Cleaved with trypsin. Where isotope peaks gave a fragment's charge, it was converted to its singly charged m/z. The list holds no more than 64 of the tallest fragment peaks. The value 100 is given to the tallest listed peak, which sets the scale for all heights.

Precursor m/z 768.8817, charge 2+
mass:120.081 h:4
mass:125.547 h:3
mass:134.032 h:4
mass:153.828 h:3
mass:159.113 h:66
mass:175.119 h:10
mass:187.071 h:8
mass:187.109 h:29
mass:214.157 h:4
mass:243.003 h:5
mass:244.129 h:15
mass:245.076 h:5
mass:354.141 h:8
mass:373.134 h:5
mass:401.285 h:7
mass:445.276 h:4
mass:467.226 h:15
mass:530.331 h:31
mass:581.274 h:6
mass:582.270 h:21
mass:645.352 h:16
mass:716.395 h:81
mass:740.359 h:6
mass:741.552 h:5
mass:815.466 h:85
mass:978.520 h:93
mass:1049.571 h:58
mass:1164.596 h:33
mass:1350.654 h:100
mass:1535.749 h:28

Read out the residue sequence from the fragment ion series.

Precursor (2+) at m/z 768.8817: neutral mass 1535.749 Da.

y-ion ladder, read starting at the C-terminus, from H2O plus a proton (19.018):
y1 175.119: +156.101 = R
y3 401.285: +226.166 = a gap consistent with L/I + L/I
y4 530.331: +129.046 = E
y5 645.352: +115.021 = D
y6 716.395: +71.043 = A
y7 815.466: +99.071 = V
y8 978.520: +163.054 = Y
y9 1049.571: +71.051 = A
y10 1164.596: +115.025 = D
y12 1350.654: +186.058 = perhaps A + D, or E + G (order unknown)
What is left from the last y ion to MH+: 186.10 = perhaps S + V (order unknown)

b series from the N-terminal end, starting value H+ (1.007):
b2 187.109: +186.102 = perhaps S + V (order unknown)
b3 244.129: +57.020 = G

b 244.129 plus y 1164.596 differs from the neutral mass plus two protons by 129.04 = E

The steps fix (186.102 Da)GEDAYVADE(226.166 Da)R, where a mass stands for residues that they leave open.

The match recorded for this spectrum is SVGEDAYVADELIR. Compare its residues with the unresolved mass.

SV weighs 186.100, for the gap of 186.102.
LI weighs 226.168, for the gap of 226.166.
Calculated mass 1535.747 Da; observed 1535.749 Da.

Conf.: 99%
Interpreted peaks:
y12 1350.65
y8 978.52
y7 815.47
y6 716.40
a2 159.11
y9 1049.57
y10 1164.60
y4 530.33
b2 187.11
y5 645.35
b3 244.13
y1 175.12
int GE 187.07
y3 401.29
int ED 245.08
int GEDA 373.13